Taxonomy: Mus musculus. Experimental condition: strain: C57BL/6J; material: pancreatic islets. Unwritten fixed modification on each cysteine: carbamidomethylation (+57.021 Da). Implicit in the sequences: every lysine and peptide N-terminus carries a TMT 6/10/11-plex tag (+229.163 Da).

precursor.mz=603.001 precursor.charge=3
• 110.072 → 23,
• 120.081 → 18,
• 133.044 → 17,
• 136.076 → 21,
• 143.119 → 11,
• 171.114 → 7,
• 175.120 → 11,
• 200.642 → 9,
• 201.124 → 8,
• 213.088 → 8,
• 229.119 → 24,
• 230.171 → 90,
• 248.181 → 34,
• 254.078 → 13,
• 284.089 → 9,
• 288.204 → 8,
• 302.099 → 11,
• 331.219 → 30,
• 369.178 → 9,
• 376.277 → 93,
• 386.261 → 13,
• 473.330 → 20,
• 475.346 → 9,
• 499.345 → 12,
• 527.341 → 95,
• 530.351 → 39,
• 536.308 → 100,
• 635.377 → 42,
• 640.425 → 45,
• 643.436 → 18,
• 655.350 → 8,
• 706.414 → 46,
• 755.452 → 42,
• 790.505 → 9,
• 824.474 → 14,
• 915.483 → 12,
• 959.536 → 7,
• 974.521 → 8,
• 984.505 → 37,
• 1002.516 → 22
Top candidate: TPVLN[Deamidated]CSVAVCK (99%)
PTMs: deamidation on N5
Elemental formula: C72[13C]8H137N17[15N]2O23S2
Calculated monoisotopic mass: 1805.9785 Da
Intensity explained: 70%
Species: Mus musculus
Assignments: 376.28 y1; 536.31 y2; 635.38 y3; 706.41 y4; 331.22 b1; 527.34 b3; 640.43 b4; 755.45 b5; 915.48 b6; 1002.52 b7; 984.51 b7-H2O; 499.35 a3; 974.52 a7; 143.12 internal VA-CO; 171.11 internal VA; 201.12 internal LN[Deamidated]-CO; 229.12 internal LN[Deamidated]; 133.04 imm(C(cam)); 230.17 cleaved tag